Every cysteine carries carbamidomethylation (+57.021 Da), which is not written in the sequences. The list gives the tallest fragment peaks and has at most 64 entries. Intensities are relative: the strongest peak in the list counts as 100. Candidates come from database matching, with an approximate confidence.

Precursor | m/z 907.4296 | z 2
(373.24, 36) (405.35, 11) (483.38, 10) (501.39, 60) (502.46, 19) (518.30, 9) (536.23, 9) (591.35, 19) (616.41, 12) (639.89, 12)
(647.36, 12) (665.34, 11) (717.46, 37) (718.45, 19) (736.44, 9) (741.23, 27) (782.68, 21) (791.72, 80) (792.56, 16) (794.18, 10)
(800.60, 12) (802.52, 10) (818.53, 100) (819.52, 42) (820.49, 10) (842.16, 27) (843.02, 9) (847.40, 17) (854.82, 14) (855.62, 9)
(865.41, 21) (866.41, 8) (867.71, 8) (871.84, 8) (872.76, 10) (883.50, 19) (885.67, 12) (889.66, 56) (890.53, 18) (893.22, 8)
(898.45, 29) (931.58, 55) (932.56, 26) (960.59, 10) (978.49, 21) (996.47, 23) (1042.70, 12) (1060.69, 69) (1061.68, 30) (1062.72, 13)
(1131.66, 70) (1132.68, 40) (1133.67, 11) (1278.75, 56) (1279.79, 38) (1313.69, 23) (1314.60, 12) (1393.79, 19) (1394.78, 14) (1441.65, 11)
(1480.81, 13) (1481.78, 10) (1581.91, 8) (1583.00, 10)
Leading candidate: MTTSDFAEITTDKPEK, probability 99%
Monoisotopic mass: 1812.8451 Da | Precursor mass error: -0.3 ppm | Share of listed intensity explained: 77% | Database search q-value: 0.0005 | Protein's organism: Bacillus subtilis | Measured neutral mass: 1812.845 Da | Residues whose order the peaks leave open: P14-K16
Explained peaks: y(3) +PEK at 373.24; y(4) +K at 501.39; y(5) +D at 616.41; y(6) +T at 717.46; y(7) +T at 818.53; y(8) +I at 931.58; y(9) +E at 1060.69; y(10) +A at 1131.66; y(11) +F at 1278.75; y(11)^2 at 639.89; y(12) +D at 1393.79; y(13) +S at 1480.81; y(13)^2 at 741.23; y(14) +T at 1581.91; y(14)^2 at 791.72; y(15)^2 +T at 842.16; b(5) at 536.23; b(8) +FAE at 883.50; b(9) +I at 996.47; b(12) +TTD at 1313.69; b(13) +K at 1441.65; y(4)-H2O at 483.38; b(5)-H2O at 518.30; b(6)-H2O at 665.34; b(7)-H2O at 736.44; b(8)-H2O at 865.41; b(9)-H2O at 978.49; parent-H2O^2 at 898.45; y(4) isotope at 502.46; y(6) isotope at 718.45; y(7) isotope at 819.52; b(8)-H2O isotope at 866.41; y(8) isotope at 932.56; y(9) isotope at 1061.68; y(10) isotope at 1132.68; y(11) isotope at 1279.79; b(12) isotope at 1314.60; y(12) isotope at 1394.78; y(13) isotope at 1481.78; y(14) isotope at 1583.00

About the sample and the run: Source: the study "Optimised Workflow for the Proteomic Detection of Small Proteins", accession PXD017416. Sample origin: Bacillus subtilis subsp. subtilis str. 168. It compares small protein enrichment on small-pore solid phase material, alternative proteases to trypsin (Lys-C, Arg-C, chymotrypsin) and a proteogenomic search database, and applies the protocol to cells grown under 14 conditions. The protease here was trypsin. The method of fragmentation was CID. MS2 resolution: low (0.5 m/z tolerance).